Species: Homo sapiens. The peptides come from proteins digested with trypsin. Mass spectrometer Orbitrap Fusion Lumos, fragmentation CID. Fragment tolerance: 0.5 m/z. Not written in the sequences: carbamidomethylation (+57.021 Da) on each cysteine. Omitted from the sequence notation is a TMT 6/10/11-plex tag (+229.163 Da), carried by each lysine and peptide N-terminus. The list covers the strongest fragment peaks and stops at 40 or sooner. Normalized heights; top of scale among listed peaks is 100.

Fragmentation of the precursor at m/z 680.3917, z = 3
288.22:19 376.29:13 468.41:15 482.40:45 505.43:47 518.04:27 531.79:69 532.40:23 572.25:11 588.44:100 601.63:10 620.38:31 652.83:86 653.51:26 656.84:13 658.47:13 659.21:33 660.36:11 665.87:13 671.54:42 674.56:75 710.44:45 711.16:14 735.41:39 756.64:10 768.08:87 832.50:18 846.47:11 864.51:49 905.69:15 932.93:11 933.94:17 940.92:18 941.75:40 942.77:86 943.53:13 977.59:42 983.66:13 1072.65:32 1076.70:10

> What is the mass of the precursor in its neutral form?
Evaluating 3 × (m/z − 1.00728) gives 2038.153 Da.

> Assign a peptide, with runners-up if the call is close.
- KFTQVLEDDEK (confident)

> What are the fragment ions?
376.29: y1, 482.40: b4 2+, 505.43: y2, 531.79: b5 2+, 588.44: b6 2+, 620.38: y3, 652.83: b7 2+, 674.56: prec-H2O 3+, 710.44: b8 2+, 735.41: y4, 768.08: b9 2+, 832.50: b10 2+, 846.47: y5-H2O, 864.51: y5, 977.59: y6, 1076.70: y7

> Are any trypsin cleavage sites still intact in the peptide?
1 altogether: after K1.